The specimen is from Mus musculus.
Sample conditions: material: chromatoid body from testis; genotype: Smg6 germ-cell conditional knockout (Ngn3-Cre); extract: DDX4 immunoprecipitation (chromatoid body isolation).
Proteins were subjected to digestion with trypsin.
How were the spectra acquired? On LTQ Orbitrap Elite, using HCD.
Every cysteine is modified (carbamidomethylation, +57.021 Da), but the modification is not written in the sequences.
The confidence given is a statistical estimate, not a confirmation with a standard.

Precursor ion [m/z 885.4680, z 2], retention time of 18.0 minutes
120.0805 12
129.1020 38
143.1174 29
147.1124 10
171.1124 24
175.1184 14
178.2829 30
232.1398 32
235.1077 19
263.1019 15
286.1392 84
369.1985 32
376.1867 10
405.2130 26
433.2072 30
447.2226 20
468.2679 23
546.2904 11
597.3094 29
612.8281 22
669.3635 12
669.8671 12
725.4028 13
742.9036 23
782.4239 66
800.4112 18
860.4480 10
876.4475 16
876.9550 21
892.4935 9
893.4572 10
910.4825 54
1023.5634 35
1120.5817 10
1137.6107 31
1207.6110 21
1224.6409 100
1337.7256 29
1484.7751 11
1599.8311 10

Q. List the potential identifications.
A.
1. AVDFLSNLQGKEVHGR: near certain, 99%

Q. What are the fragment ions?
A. y11 1224.6409, b3 286.1392, y7 782.4239, y8 910.4825, y9 1023.5634, y3 369.1985, y2 232.1398, y10 1137.6107, b4 433.2072, y12 1337.7256, y5 597.3094, a2 143.1174, a4 405.2130, b2 171.1124, y13++ 742.9036, y4 468.2679, y11++ 612.8281, parent-NH3++ 876.9550, y11-NH3 1207.6110, int. DF-CO 235.1077, y14++ 800.4112, int. DF 263.1019, y1 175.1184, y6 725.4028, y12++ iso1 669.8671, y12++ 669.3635, immonium F 120.0805, b5 546.2904, y8-NH3 893.4572, int. DFL 376.1867, y14 1599.8311, b8 860.4480, y10-NH3 1120.5817

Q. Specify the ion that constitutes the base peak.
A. m/z 1224.6409 is y11: the last 11 residues (SNLQGKEVHGR), charge 1+.

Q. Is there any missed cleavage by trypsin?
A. Missed sites: 1, after K11.